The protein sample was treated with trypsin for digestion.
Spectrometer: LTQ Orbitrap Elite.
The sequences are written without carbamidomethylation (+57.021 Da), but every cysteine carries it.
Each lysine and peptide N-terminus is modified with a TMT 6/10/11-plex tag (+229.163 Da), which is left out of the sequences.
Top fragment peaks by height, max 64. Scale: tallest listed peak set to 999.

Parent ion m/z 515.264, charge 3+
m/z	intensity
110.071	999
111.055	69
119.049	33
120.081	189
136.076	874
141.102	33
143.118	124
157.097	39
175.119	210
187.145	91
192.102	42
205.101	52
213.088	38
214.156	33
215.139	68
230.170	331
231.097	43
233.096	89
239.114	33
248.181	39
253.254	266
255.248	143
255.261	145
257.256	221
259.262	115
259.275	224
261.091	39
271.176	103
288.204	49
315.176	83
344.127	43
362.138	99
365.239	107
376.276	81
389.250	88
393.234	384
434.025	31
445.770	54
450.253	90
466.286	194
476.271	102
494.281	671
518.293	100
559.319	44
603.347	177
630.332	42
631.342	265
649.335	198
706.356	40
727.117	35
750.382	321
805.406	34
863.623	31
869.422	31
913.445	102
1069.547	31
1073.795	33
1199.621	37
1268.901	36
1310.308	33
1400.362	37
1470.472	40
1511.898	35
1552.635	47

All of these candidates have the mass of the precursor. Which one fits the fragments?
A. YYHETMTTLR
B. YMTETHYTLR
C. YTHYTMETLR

C
Count of matched b and y ions: 4 for A, 4 for B and 10 for C.

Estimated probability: 0.99
Labelled peaks:
  110.071 H immonium
  136.076 Y immonium
  175.119 y1
  187.145 int TL-CO
  205.101 int TM-CO
  213.088 int ET-H2O
  215.139 int TL
  230.170 tag ion
  231.097 int ET
  233.096 int TM
  239.114 int TH
  261.091 int ME
  271.176 y2-NH3
  288.204 y2
  344.127 int TME-H2O
  362.138 int TME
  365.239 a1
  389.250 y3
  393.234 b1
  466.286 a2
  476.271 b2-H2O
  494.281 b2
  518.293 y4
  603.347 a3
  631.342 b3
  649.335 y5
  750.382 y6
  913.445 y7